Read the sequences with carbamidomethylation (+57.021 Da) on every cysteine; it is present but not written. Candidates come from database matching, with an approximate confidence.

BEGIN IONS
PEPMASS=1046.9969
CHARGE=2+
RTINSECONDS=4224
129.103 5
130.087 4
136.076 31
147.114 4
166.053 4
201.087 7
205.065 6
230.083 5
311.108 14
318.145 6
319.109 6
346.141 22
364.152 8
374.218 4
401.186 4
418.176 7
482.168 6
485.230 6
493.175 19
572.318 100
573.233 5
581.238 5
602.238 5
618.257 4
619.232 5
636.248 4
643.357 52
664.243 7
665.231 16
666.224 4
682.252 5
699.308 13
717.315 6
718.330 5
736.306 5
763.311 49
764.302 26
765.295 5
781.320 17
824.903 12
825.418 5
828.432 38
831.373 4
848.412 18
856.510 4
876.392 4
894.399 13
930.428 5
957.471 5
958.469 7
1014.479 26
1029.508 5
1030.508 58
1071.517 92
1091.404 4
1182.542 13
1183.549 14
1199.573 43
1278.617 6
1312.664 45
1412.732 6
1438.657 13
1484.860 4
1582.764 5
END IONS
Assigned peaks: {"374.22": "y3 +RQA", "572.32": "y5 +PT", "643.36": "y6 +A", "828.43": "y8 +GQ", "957.47": "y9 +E", "1014.48": "y10 +G", "1071.52": "y11 +G", "1199.57": "y12 +Q", "1312.66": "y13 +L", "1582.76": "y16 +GNV", "201.09": "b2 +EA", "364.15": "b3 +Y", "682.25": "b6 +M[Oxidation]GN", "781.32": "b7 +V", "894.40": "b8 +L", "1182.54": "y12-NH3", "346.14": "b3-H2O", "493.18": "b4-H2O", "618.26": "b6-CH4SO", "664.24": "b6-H2O", "665.23": "b6-NH3", "717.32": "b7-CH4SO", "763.31": "b7-H2O", "764.30": "b7-NH3", "876.39": "b8-H2O", "958.47": "b9-CH4SO", "205.07": "M[Oxidation]G internal", "311.11": "YM[Oxidation] internal", "319.11": "M[Oxidation]GN internal", "418.18": "M[Oxidation]GNV internal", "482.17": "YM[Oxidation]GN internal", "136.08": "immonium Y", "1183.55": "y12-NH3 13C"}
Sequence: EAYM[Oxidation]GNVLQGGEGQAPTRQA (99%)
Calculated monoisotopic mass: 2091.9644 Da; Mass error: +7.1 ppm; Source protein: Acetyl-CoA acetyltransferase, mitochondrial (ACAT1, P24752); Protein positions: 88-107; Taxon: Homo sapiens; Stretches of unproven order: E1-A2, G5-N6, G13-Q14, P16-T17, R18-A20

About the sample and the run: Organism: Homo sapiens. Conditions of this sample: method: Q Exactive, LC-MS/MS. Fragmentation used: HCD.